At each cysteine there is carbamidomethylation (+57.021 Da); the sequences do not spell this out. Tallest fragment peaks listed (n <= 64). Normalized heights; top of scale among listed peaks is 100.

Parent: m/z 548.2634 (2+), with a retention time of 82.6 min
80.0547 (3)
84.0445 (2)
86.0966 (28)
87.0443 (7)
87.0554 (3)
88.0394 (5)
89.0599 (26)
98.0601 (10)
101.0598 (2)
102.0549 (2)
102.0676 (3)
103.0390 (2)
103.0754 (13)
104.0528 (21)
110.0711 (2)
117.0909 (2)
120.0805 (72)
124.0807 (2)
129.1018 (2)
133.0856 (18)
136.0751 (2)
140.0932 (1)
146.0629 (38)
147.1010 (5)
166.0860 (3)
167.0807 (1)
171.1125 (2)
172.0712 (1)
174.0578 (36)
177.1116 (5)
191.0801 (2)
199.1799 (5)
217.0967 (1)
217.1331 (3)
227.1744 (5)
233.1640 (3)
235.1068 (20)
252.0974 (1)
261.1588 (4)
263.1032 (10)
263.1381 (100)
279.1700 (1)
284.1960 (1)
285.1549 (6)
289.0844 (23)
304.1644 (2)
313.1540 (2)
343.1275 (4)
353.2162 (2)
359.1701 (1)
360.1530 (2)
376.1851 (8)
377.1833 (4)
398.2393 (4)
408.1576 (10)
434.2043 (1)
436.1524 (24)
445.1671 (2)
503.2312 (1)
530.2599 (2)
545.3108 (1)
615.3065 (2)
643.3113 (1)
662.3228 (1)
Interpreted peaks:
166.0860 y1+
263.1381 y2+
377.1833 y3+
434.2043 y4+
174.0578 b1+
289.0844 b2+
436.1524 b3+
662.3228 b5+
359.1701 y3-H2O+
360.1530 y3-NH3+
530.2599 y5-NH3+
146.0629 a1+
408.1576 a3+
171.1125 int(LG)
172.0712 int(GN)
199.1799 int(LL-CO)
227.1744 int(LL)
233.1640 int(FL-CO)
235.1068 int(DF-CO)
261.1588 int(FL)
263.1032 int(DF)
284.1960 int(LLG)
285.1549 int(LGN)
376.1851 int(DFL)
398.2393 int(LLGN)
86.0966 imm(L/I)
87.0554 imm(N)
88.0394 imm(D)
104.0528 imm(M)
120.0805 imm(F)
Putative peptide: (+42.01)-MDFLLGNPF
Match probability: 99%
Mods: acetylation on the N-terminus | Monoisotopic mass: 1094.5107 Da | Share of listed intensity explained: 77% | Backbone bonds with an ion: 7 of 8 | Protein match: Target of Myb1 membrane trafficking protein (TOM1, O60784) | Protein positions: 1-9 | Neutral mass: 1094.512 Da | Stretches of unproven order: none

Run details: Organism: Homo sapiens. Acquired with HCD fragmentation.